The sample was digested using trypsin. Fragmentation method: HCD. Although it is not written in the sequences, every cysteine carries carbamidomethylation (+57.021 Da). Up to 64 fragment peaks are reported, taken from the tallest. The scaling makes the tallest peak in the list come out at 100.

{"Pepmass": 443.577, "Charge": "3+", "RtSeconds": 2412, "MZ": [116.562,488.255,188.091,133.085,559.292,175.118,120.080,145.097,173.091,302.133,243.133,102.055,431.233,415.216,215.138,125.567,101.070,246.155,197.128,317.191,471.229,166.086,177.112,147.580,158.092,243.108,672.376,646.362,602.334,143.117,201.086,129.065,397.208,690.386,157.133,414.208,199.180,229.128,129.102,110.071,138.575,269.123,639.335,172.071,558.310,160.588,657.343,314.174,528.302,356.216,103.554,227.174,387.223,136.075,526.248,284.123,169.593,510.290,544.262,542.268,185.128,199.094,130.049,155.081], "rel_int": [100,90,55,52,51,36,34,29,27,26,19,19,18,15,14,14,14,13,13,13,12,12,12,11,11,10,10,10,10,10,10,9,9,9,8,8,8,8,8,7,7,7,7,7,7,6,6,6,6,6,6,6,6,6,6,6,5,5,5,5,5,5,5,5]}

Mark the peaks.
{"175.118": "y1 +R", "246.155": "y2 +A", "317.191": "y3 +A", "431.233": "y4 +N", "488.255": "y5 +G", "559.292": "y6 +A", "672.376": "y7 +L", "173.091": "b2 +TA", "302.133": "b3 +E", "415.216": "b4 +I", "528.302": "b5 +L", "657.343": "b6 +E", "158.092": "y1-NH3", "229.128": "y2-NH3", "414.208": "y4-NH3", "471.229": "y5-NH3", "542.268": "y6-NH3", "155.081": "b2-H2O", "284.123": "b3-H2O", "397.208": "b4-H2O", "510.290": "b5-H2O", "639.335": "b6-H2O", "145.097": "a2", "387.223": "a4", "101.070": "AG-CO internal", "129.065": "AG internal", "157.133": "LA-CO internal", "172.071": "GN internal", "185.128": "LA internal", "199.180": "IL-CO internal", "201.086": "AE internal", "215.138": "EI-CO internal", "227.174": "IL internal", "243.108": "AGN internal", "243.133": "EI internal", "356.216": "EIL internal", "102.055": "imm(E)"}

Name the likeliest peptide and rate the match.
TAEILELAGNAAR
Chance of being right: 99%
Not ruled out: nothing close

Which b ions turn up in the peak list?
b2, b3, b4, b5 and b6.

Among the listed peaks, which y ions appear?
y1, y2, y3, y4, y5, y6 and y7.